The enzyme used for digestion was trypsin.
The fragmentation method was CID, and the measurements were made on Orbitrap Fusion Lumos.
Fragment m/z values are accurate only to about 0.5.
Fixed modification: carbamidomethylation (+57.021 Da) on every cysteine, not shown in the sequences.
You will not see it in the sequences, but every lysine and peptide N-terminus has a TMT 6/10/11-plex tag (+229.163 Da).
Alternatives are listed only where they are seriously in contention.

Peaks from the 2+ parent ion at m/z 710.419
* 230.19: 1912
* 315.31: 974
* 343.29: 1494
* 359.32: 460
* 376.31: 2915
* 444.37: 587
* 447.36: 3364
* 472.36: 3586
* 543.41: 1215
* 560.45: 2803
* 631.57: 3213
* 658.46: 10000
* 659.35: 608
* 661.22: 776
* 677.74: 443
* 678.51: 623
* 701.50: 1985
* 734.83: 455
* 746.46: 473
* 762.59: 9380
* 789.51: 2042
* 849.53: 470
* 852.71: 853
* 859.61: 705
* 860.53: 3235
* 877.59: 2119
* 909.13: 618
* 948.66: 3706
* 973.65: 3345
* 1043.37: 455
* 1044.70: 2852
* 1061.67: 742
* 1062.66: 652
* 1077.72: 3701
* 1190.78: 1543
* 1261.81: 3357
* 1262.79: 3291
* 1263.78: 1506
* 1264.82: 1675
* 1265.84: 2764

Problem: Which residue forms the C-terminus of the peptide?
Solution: Lysine [K].

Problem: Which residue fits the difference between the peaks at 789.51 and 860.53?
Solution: A difference of 71.02 is observed; it matches alanine (A), residue mass 71.04.

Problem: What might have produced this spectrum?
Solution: LEADMALAK
P(correct): 99%

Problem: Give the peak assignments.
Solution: 658.46 is b4, 762.59 is y5, 948.66 is y7, 1077.72 is y8, 472.36 is b2, 447.36 is y2, 973.65 is b7, 860.53 is b6, 631.57 is y4, 376.31 is y1, 1044.70 is b8, 560.45 is y3, 877.59 is y6, 789.51 is b5, 701.50 is p-H2O(2+), 343.29 is b1, 543.41 is b3, 315.31 is a1, 859.61 is y6-H2O, 659.35 is b4 M+1, 444.37 is a2, 359.32 is y1-NH3

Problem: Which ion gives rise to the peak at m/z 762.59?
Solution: The ion observed at m/z 762.59 is y5. It represents the last 5 residues (MALAK), charge 1+.

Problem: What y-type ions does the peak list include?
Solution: y1, y2, y3, y4, y5, y6, y7 and y8.